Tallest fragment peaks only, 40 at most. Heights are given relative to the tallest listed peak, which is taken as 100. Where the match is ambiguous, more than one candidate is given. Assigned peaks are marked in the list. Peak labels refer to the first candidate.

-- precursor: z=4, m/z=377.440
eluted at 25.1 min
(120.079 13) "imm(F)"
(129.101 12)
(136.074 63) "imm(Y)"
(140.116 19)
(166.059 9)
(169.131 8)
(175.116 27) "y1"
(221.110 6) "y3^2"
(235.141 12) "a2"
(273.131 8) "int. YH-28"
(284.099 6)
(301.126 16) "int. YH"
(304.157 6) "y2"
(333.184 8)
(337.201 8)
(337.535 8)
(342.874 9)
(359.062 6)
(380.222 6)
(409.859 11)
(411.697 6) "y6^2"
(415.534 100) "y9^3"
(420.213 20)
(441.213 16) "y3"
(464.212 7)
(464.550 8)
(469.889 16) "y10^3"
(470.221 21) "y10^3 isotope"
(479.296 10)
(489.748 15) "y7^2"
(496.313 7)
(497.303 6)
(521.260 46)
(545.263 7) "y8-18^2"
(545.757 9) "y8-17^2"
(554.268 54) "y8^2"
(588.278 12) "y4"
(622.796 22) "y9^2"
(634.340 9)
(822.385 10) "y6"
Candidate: VYHERPHFHER [0.99]
Formula: C68H95N23O17
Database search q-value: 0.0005
Precursor neutral mass: 1505.731 Da

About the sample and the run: Conditions of this sample: organism: Nicotiana benthamiana. The protein sample was treated with trypsin for digestion. Data were collected with HCD fragmentation on Orbitrap Exploris 480.